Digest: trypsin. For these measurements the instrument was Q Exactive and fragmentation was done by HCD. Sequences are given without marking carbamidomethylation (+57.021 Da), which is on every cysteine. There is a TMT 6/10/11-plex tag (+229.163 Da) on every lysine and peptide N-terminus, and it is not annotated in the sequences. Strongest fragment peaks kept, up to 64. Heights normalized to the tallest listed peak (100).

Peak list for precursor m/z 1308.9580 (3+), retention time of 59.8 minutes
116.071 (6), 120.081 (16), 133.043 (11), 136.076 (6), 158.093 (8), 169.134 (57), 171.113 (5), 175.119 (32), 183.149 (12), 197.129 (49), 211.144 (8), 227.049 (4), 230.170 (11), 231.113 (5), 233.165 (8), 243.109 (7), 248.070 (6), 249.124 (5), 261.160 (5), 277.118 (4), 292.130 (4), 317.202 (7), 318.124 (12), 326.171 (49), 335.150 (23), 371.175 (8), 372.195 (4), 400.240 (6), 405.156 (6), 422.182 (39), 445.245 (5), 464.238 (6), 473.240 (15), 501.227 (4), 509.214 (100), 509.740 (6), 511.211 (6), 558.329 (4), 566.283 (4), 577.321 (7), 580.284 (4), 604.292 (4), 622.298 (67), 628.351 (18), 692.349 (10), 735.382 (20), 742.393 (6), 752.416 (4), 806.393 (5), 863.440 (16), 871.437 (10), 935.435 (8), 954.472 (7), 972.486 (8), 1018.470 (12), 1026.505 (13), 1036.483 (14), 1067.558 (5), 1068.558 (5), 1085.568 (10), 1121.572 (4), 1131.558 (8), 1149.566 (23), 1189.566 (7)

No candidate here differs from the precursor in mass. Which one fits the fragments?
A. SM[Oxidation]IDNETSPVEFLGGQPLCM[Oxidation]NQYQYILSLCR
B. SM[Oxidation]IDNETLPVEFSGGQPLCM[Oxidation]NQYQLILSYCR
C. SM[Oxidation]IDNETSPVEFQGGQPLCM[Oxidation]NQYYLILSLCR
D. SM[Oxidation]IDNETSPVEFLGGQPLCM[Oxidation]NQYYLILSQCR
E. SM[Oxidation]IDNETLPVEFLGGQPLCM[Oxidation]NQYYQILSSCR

SM[Oxidation]IDNETLPVEFLGGQPLCM[Oxidation]NQYYQILSSCR, labeled E. Ion matches (b and y): 9 for A, 10 for B, 9 for C, 10 for D and 17 for E.

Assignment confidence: near certain
Labelled peaks:
y1	175.119
y2	335.150
y3	422.182
y4	509.214
y5	622.298
y6	735.382
y7	863.440
y8	1026.505
y9	1189.566
b1	317.202
b2	464.238
b3	577.321
b4	692.349
b5	806.393
b6	935.435
b7	1036.483
b8	1149.566
y1-NH3	158.093
y2-NH3	318.124
y3-NH3	405.156
y5-H2O	604.292
b2-CH4SO	400.240
b4-CH4SO	628.351
b5-CH4SO	742.393
b6-CH4SO	871.437
b7-CH4SO	972.486
b7-H2O	1018.470
b8-CH4SO	1085.568
b8-H2O	1131.558
a8	1121.572
PV-CO internal	169.134
LG internal	171.113
LP-CO internal	183.149
PV internal	197.129
LP internal	211.144
FL-CO internal	233.165
NQ internal	243.109
SC internal	248.070
EF-CO internal	249.124
FL internal	261.160
EF internal	277.118
QY internal	292.130
PVE internal	326.171
PLC internal	371.175
PVEF internal	473.240
F immonium	120.081
C(cam) immonium	133.043
Y immonium	136.076
whole tag	230.170